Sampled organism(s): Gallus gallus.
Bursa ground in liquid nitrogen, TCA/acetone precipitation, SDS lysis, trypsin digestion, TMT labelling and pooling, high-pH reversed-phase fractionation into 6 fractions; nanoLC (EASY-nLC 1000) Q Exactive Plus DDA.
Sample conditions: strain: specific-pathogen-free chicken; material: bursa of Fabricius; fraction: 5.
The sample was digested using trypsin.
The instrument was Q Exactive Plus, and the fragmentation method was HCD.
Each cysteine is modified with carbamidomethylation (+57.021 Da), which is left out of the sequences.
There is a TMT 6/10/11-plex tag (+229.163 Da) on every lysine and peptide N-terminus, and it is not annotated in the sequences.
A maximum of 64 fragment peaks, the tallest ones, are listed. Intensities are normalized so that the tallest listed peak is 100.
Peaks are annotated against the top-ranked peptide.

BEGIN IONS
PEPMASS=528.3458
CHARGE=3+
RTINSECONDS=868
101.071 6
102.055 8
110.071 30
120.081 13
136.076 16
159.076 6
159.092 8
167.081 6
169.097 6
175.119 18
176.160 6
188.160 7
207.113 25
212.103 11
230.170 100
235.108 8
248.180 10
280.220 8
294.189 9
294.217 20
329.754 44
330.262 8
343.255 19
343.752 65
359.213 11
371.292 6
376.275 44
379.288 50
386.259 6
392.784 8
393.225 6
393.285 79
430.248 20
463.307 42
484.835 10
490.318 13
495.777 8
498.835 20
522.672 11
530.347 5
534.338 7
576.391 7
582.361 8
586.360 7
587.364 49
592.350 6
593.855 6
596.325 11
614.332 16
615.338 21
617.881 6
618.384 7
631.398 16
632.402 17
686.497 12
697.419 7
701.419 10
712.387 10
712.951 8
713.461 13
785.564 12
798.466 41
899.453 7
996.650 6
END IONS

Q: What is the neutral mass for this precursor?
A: Neutral mass: 1582.016 Da; formula: (m/z − 1.00728) × 3.

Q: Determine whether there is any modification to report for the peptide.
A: No modifications to list.

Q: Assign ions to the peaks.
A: 230.170 is cleaved tag, 294.189 is y3 2+, 294.217 is b1 2+, 343.752 is b2 2+, 376.275 is y1, 393.285 is b3 2+, 490.318 is y2, 498.835 is b5 2+, 522.672 is precursor-NH3 3+, 686.497 is b2, 701.419 is y4, 785.564 is b3, 798.466 is y5, 996.650 is b5

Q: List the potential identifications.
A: KVVPNPNK [very high]

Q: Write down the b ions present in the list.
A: b1, b2, b3 and b5.